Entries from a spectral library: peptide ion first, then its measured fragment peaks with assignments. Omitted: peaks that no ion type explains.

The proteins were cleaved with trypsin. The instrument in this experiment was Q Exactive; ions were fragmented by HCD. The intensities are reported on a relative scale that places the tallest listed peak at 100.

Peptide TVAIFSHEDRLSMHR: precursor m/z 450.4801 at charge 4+
120.081 50 immonium F
143.118 6 int(VA-28)
157.133 50 int(AI-28)
158.092 12 y1-17
171.113 4 int(VA)
173.128 100 a2
175.119 58 y1
185.128 11 int(AI)
201.123 15 b2
225.099 7 int(SH)
312.178 8 y2
354.156 10 int(FSH-18)
372.165 11 int(FSH)
394.192 7 y9^3+
400.222 11 y6^2+
423.205 4 y10^3+
457.734 8 y7^2+
522.256 8 y8^2+
530.250 5 y4
582.269 5 y9-17^2+
590.785 12 y9^2+
625.295 4 y10-18^2+
634.301 26 y10^2+
698.829 5 y11-18^2+
699.324 6 y11-17^2+
707.835 40 y11^2+
764.377 4 y12^2+
Reliability: 99%

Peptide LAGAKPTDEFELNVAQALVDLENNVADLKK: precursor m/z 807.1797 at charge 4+
120.081 100 immonium F
129.102 83 y1-18
147.113 8 y1
157.134 33 a2
185.128 32 b2
200.103 33 int(AGA)
242.149 12 b3
261.160 24 b6-17^2+
271.140 35 int(AQA)
275.207 11 y2
285.155 8 int(NVA)
285.192 10 a4
299.171 9 int(VAQ)
313.188 19 b4
314.134 8 int(PTD)
384.224 9 int(AQAL)
388.292 15 y3
441.282 8 b5
443.174 11 int(PTDE)
503.318 11 y4
574.356 16 y5
580.289 11 b11^2+
719.284 8 int(PTDEFE)
883.451 32 b9
901.512 12 y8
1143.635 10 y10
1159.564 18 b11
1258.663 23 y11
1357.731 14 y12
Reliability: 99%

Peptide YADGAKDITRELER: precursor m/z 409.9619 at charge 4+
136.076 100 immonium Y
158.091 8 y1-17
175.119 56 y1
207.113 12 a2
402.222 5 y6^2+
417.247 6 y3
429.905 9 y11^3+
458.763 21 y7^2+
468.252 6 y12^3+
516.278 28 y8^2+
580.326 14 y9^2+
615.841 5 y10^2+
644.349 15 y11^2+
786.412 6 y6-17
Reliability: 99%